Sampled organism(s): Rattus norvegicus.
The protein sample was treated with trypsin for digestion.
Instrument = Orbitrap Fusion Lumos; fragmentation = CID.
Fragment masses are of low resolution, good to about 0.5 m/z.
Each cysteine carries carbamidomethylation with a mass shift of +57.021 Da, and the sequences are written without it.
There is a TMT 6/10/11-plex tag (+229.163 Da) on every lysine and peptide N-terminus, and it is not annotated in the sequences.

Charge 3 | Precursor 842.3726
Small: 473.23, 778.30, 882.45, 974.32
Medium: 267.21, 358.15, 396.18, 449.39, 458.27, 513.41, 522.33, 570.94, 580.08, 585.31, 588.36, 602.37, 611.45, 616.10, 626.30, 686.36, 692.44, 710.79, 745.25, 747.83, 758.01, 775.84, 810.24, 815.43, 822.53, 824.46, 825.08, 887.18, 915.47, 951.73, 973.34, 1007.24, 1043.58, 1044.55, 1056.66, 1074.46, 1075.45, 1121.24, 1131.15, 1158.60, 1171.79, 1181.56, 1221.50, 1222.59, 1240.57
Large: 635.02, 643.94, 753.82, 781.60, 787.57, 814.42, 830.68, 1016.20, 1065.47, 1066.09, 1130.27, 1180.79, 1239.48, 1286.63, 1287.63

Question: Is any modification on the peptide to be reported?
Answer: The answer is no.

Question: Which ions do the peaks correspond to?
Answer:
- b17^2, 1130.27
- b9, 1286.63
- b16^2, 1065.47
- b15^2, 1016.20
- b9^2, 643.94
- b18^2, 1180.79
- y10, 1239.48
- b5, 814.42
- b9 isotope, 1287.63
- b9-H2O^2, 635.02
- y10-H2O, 1221.50
- b7, 1043.58
- y10 isotope, 1240.57
- b6, 915.47
- b17-H2O^2, 1121.24
- y10-H2O isotope, 1222.59
- b16-H2O^2, 1056.66
- b8, 1158.60
- b14^2, 951.73
- y2, 267.21
- b10^2, 692.44
- b5 isotope, 815.43
- b3, 585.31
- b4, 686.36
- b11^2, 758.01
- b12^2, 822.53
- y3, 396.18
- b13^2, 887.18
- b7 isotope, 1044.55
- y7, 882.45

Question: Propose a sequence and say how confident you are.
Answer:
1) PEETQTQDQPMEEEEVETF - firm